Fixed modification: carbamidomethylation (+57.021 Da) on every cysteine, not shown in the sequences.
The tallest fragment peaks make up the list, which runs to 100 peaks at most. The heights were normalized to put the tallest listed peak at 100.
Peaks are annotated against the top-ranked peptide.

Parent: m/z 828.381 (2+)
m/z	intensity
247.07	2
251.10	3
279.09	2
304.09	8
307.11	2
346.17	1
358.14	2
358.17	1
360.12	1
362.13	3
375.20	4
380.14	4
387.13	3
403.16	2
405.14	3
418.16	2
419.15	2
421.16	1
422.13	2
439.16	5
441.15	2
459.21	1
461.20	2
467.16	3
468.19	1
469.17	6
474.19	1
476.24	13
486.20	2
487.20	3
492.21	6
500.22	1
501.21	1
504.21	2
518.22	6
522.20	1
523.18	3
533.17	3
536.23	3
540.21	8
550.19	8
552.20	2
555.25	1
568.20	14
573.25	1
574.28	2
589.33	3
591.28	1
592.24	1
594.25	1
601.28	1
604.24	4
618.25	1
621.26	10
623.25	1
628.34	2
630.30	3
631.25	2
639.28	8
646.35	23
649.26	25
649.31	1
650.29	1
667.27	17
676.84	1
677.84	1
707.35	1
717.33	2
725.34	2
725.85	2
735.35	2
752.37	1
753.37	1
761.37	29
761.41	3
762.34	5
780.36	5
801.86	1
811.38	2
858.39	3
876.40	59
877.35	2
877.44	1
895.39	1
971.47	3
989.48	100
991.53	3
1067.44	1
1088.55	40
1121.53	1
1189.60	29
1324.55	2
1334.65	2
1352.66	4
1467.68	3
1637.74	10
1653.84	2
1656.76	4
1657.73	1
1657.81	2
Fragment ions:
375.20,y3
476.24,y4
589.33,y5
646.35,y6
761.37,y7
876.40,y8
989.48,y9
1088.55,y10
1189.60,y11
1352.66,y12
676.84,y12++
1467.68,y13
304.09,b3
467.16,b4
568.20,b5
667.27,b6
780.36,b7
895.39,b8
358.17,y3-NH3
459.21,y4-NH3
628.34,y6-H2O
858.39,y8-H2O
971.47,y9-H2O
1334.65,y12-H2O
725.34,y13-H2O++
550.19,b5-H2O
649.26,b6-H2O
762.34,b7-H2O
439.16,a4
540.21,a5
639.28,a6
752.37,a7
247.07,internal MD
251.10,internal DY-CO
279.09,internal DY
362.13,internal DYT-H2O
380.14,internal DYT
725.85,y13-H2O++ M+1
Sequence: GMDYTVIDDGITAER
ID confidence: high
Mods: none; Calculated monoisotopic mass: 1654.7509 Da; Share of listed intensity explained: 76%; Bonds covered: 11 of 14; Measured neutral mass: 1654.747 Da

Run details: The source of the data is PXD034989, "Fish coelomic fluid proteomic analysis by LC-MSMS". Proteolytic enzyme: trypsin. MS instrument: timsTOF Pro.